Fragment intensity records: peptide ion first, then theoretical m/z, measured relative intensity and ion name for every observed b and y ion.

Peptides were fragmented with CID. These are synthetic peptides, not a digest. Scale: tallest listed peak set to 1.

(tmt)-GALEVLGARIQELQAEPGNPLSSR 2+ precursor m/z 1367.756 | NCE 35
462.267: 0.02 = y4
471.313: 0.03 = b3
559.320: 0.07 = y5
600.355: 0.12 = b4
673.363: 0.02 = y6
699.424: 0.10 = b5
812.508: 0.07 = b6
827.437: 0.70 = y8
854.501: 0.01 = b14++
869.529: 0.05 = b7
890.020: 0.02 = b15++
940.567: 0.05 = b8
954.541: 0.06 = b16++
956.480: 0.04 = y9
962.006: 0.03 = y18++
1003.068: 0.01 = b17++
1018.548: 0.04 = y19++
1027.517: 0.07 = y10
1068.082: 0.35 = y20++
1088.600: 0.07 = b19++
1096.668: 0.08 = b9
1132.603: 0.03 = y21++
1137.126: 0.02 = b20++
1155.575: 0.03 = y11
1189.145: 0.04 = y22++
1193.668: 0.05 = b21++
1209.752: 0.04 = b10
1224.664: 0.03 = y23++
1237.184: 0.02 = b22++
1268.659: 0.25 = y12
1280.700: 0.10 = b23++
1337.810: 0.30 = b11
1397.702: 0.03 = y13
1466.853: 0.24 = b12
1525.760: 0.06 = y14
1579.937: 0.06 = b13
1638.845: 0.09 = y15
1707.995: 0.08 = b14
1779.033: 0.11 = b15
1865.983: 0.02 = y17
1908.075: 1.00 = b16
1923.004: 0.02 = y18

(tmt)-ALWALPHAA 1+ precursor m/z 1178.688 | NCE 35
395.204: 0.01 = y4
414.291: 0.06 = b2
600.371: 0.16 = b3
671.408: 0.51 = b4
765.404: 0.02 = y7
784.492: 1.00 = b5
878.488: 0.02 = y8
881.545: 0.02 = b6
1018.604: 0.13 = b7
1089.641: 0.27 = b8

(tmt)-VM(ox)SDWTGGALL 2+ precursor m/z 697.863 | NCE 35
245.186: 0.23 = y2
430.266: 0.09 = y5
476.274: 0.05 = b2
531.314: 0.18 = y6
678.333: 0.14 = b4
864.412: 0.41 = b5
965.460: 0.23 = b6
1022.481: 0.05 = b7
1079.503: 0.09 = b8
1150.540: 1.00 = b9

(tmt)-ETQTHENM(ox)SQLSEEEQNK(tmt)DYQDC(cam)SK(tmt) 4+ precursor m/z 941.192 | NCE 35
359.213: 0.02 = b1
376.276: 0.03 = y1
413.716: 0.04 = b5++
460.260: 0.04 = b2
463.308: 0.06 = y2
478.238: 0.16 = b6++
501.262: 0.01 = y8+++
515.247: 0.02 = y6++
535.259: 0.27 = b7++
588.319: 0.13 = b3
608.777: 0.22 = b8++
623.338: 0.33 = y3
624.977: 0.03 = y11+++
652.293: 0.12 = b9++
689.367: 0.17 = b4
716.322: 0.39 = b10++
738.365: 0.19 = y4
751.390: 0.11 = y8++
772.864: 0.17 = b11++
777.711: 0.01 = y15+++
808.411: 0.25 = y9++
816.380: 0.04 = b12++
820.397: 0.04 = y16+++
826.426: 0.19 = b5
849.408: 0.09 = y17+++
866.424: 0.13 = y5
872.440: 0.03 = y10++
873.418: 0.24 = b18+++
880.902: 0.18 = b13++
898.419: 0.02 = y18+++
911.761: 0.31 = b19+++
945.423: 0.04 = b14++
955.468: 0.12 = b6
966.115: 0.12 = b20+++
1001.483: 0.29 = y12++
1008.801: 0.16 = b21+++
1009.944: 0.13 = b15++
1025.134: 0.18 = y21+++
1029.487: 0.22 = y6
1047.144: 0.30 = b22+++
1058.817: 0.08 = y22+++
1066.004: 0.15 = y13++
1069.511: 0.06 = b7
1073.974: 0.12 = b16++
1100.487: 0.20 = b23+++
1101.503: 0.04 = y23+++
1109.520: 1.00 = y14++
1129.498: 0.04 = b24+++
1130.995: 0.06 = b17++
1135.185: 0.03 = y24+++
1144.514: 0.10 = y7
1166.062: 0.66 = y15++
1216.547: 0.02 = b8
1230.092: 0.11 = y16++
1273.608: 0.29 = y17++
1303.579: 0.01 = b9
1347.125: 0.04 = y18++
1367.137: 0.03 = b19++
1404.147: 0.20 = y19++
1431.637: 0.01 = b10
1448.669: 0.02 = b20++
1468.668: 0.07 = y20++
1501.772: 0.01 = y8
1512.698: 0.02 = b21++
1570.212: 0.03 = b22++

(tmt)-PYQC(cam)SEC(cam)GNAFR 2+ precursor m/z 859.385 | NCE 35
322.187: 0.04 = y2
393.224: 0.06 = y3
490.286: 0.38 = b2
507.267: 0.13 = y4
564.289: 0.15 = y5
618.345: 0.58 = b3
724.320: 0.86 = y6
778.376: 0.43 = b4
853.362: 0.02 = y7
865.408: 0.13 = b5
940.394: 0.36 = y8
994.450: 1.00 = b6
1100.425: 0.58 = y9
1154.481: 0.26 = b7
1211.502: 0.31 = b8
1228.483: 0.45 = y10
1325.545: 0.32 = b9
1391.547: 0.19 = y11
1396.582: 0.33 = b10
1543.651: 0.35 = b11